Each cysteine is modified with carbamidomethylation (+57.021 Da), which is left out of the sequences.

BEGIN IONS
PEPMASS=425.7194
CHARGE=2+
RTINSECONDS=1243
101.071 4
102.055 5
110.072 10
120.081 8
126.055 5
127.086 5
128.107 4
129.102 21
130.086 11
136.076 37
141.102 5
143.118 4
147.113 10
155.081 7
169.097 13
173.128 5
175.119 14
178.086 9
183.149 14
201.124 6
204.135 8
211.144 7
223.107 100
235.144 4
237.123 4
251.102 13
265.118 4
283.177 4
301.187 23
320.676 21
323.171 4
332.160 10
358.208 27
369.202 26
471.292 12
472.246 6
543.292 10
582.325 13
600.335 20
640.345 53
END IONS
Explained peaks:
- a2, 223.107
- Y immonium, 136.076
- y4, 358.208
- y3, 301.187
- y1-H2O, 129.102
- y6, 600.335
- y6-H2O, 582.325
- b2, 251.102
- y5, 471.292
- y1-NH3, 130.086
- y1, 147.113
- y2, 204.135
- int. GP, 155.081
- E immonium, 102.055
- int. GP-CO, 127.086
- y3-H2O, 283.177
First choice: SYELGPGK (high, 95%); YSEGLPGK (very low, 5%)
Precursor mass error: +1.2 ppm
Backbone bonds with an ion: 6 of 7

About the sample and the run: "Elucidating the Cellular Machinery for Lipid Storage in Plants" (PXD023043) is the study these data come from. Material from Nicotiana benthamiana was analysed. Experimental condition: material: leaf GFP affinity capture eluate; extract: GFP-Trap pull-down, in-gel trypsin digest. Digested with trypsin. The instrument used was Q Exactive.